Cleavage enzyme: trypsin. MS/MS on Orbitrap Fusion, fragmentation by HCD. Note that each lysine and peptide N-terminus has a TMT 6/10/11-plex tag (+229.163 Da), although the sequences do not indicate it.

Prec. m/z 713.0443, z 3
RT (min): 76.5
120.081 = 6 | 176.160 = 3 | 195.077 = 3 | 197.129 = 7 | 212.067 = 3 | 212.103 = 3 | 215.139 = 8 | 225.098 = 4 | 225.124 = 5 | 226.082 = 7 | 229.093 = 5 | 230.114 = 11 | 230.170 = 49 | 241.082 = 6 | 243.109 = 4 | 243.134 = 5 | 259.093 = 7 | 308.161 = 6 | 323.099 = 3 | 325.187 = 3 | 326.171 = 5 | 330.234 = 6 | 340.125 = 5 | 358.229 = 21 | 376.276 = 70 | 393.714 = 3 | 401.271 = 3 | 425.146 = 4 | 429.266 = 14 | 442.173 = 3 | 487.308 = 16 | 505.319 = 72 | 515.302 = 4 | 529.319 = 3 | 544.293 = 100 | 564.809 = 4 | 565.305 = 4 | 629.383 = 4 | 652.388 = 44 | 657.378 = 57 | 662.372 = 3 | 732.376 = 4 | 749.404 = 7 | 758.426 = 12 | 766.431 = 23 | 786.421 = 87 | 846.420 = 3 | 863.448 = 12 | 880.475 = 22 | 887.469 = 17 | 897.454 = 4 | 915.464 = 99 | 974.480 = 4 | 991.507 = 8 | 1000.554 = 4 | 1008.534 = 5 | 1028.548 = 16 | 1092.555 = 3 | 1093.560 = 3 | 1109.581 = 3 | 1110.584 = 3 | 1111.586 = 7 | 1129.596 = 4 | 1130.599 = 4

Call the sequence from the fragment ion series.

Precursor (3+) at m/z 713.0443: neutral mass 2136.111 Da.

y-ion series, C-terminus onward, starting at 19.018 (water plus a proton):
y1 376.276: +357.258 = K(+229.16)
y2 505.319: +129.043 = E
y3 652.388: +147.069 = F
y4 766.431: +114.043 = N
y5 880.475: +114.044 = N
y6 1008.534: +128.059 = Q
y7 1109.581: +101.047 = T
The last y ion falls 1027.54 short of MH+, which corresponds to a gap of unknown composition

From the N-terminus, the b series, with one proton (1.007) as its origin:
b1 358.229: +357.222 = Q with the terminal +229.16
b2 429.266: +71.037 = A
b3 544.293: +115.027 = D
b4 657.378: +113.085 = L/I
b5 786.421: +129.043 = E
b6 915.464: +129.043 = E
b7 1028.548: +113.084 = L/I
b8 1129.596: +101.048 = T

This spectrum was matched to QADLEELTQNNFEK, which has a computed mass of 2136.110 Da. The steps do not tell L from I, so the letters chosen there are not shown by the ladders.

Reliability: 0.99
Labelled peaks: 544.29 b(3), 915.46 b(6), 786.42 b(5), 505.32 y(2), 376.28 y(1), 657.38 b(4), 230.17 cleaved tag, 652.39 y(3), 766.43 y(4), 880.48 y(5), 358.23 b(1), 887.47 a(6), 1028.55 b(7), 487.31 y(2)-H2O, 429.27 b(2), 863.45 y(5)-NH3, 758.43 a(5), 230.11 internal TQ, 215.14 internal LT, 991.51 y(6)-NH3, 259.09 internal EE, 1111.59 b(8)-H2O, 749.40 y(4)-NH3, 197.13 internal LT-H2O, 241.08 internal EE-H2O, 120.08 F immonium, 330.23 a(1), 225.12 internal LE-H2O, 229.09 internal NN, 1008.53 y(6), 243.13 internal LE, 897.45 b(6)-H2O, 1130.60 b(8) iso1, 629.38 a(4), 1129.60 b(8), 1000.55 a(7), 243.11 internal QN, 1110.58 y(7) iso1, 212.10 internal TQ-H2O, 1093.56 y(7)-NH3 iso1, 401.27 a(2), 1109.58 y(7), 1092.56 y(7)-NH3, 846.42 y(12)-NH3(2+)